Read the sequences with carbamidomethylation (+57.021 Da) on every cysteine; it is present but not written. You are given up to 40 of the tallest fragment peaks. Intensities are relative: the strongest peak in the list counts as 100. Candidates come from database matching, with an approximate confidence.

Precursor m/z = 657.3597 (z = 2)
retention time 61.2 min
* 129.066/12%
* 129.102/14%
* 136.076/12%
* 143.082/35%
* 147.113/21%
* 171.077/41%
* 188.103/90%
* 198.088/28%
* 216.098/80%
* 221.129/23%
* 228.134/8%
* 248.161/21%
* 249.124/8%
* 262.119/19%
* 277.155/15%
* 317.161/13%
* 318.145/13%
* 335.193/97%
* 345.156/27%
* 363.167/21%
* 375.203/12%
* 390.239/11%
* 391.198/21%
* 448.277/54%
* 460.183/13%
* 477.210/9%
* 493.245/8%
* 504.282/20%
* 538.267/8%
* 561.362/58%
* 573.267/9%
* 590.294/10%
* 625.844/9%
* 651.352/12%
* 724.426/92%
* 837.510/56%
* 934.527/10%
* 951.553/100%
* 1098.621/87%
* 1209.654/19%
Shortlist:
#1 NTFNLYLISTK	secure
Modified residues: none; Elemental formula: C61H96N14O18; Calculated mass: 1312.7027 Da; Mass error: +1.6 ppm; Intensity explained: 87%; Bond coverage: 9 of 10; Source protein: Protein TolB (SMUL_0692, A0AA86AJS5); Protein positions: 350-360; Taxon: Sulfurospirillum multivorans; Stretches of unproven order: N1-T2
Labelled peaks: 129.102 y1-H2O, 136.076 immonium Y, 147.113 y1, 188.103 a2, 198.088 b2-H2O, 216.098 b2, 221.129 int TF-CO, 228.134 int NL, 248.161 y2, 249.124 int TF, 262.119 int FN, 277.155 int LY, 335.193 y3, 345.156 b3-H2O, 363.167 b3, 375.203 int FNL, 390.239 int LYL, 391.198 int NLY, 448.277 y4, 460.183 b4-NH3, 477.210 b4, 504.282 int NLYL, 538.267 int FNLY, 561.362 y5, 573.267 b5-NH3, 590.294 b5, 724.426 y6, 837.510 y7, 934.527 y8-NH3, 951.553 y8, 1098.621 y9

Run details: The study covers Sulfurospirillum multivorans and Sulfurospirillum cavolei NBRC 109482. Conditions of this sample: material: cells; extract: crude extract, short SDS gel cleanup. The peptides result from digestion with trypsin. Note that the data were acquired on Orbitrap Fusion with HCD fragmentation.